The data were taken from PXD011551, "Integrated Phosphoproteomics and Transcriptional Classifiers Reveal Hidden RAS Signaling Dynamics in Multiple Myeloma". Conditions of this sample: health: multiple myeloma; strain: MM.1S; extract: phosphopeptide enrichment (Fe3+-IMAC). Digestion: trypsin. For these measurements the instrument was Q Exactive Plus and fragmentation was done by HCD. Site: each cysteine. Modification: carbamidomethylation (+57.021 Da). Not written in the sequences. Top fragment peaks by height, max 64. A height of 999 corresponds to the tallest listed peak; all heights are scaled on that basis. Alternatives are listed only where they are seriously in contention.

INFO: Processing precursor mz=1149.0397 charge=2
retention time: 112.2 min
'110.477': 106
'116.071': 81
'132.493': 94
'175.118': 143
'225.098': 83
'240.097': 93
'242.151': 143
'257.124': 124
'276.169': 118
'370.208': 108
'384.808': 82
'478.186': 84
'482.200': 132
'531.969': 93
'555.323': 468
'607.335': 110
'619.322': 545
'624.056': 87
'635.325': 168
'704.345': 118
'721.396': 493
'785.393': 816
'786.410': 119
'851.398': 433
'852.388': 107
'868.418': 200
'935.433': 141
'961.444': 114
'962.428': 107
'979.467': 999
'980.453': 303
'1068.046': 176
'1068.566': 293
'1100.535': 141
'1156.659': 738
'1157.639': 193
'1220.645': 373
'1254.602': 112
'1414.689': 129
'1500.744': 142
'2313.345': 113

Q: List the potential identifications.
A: {"LQQQHSEQPPLQPS(+79.97)PVM(+15.99)TR": "99%"}

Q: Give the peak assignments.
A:
| m/z | ion |
|---|---|
| 175.118 | y1 |
| 276.169 | y2 |
| 619.322 | y5 |
| 242.151 | b2 |
| 370.208 | b3 |
| 635.325 | b5 |
| 851.398 | b7 |
| 555.323 | y5-CH4SO |
| 785.393 | y7-H3PO4 |
| 1220.645 | y11-H3PO4 |
| 704.345 | b6-H2O |
| 961.444 | b8-H2O |
| 962.428 | b8-NH3 |
| 225.098 | internal-HS |
| 257.124 | internal-QQ |
| 482.200 | internal-QHSE |

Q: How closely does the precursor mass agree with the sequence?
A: Taking 1149.0408 as the calculated m/z, the error equals -1.0 ppm.

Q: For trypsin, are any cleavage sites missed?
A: No, none.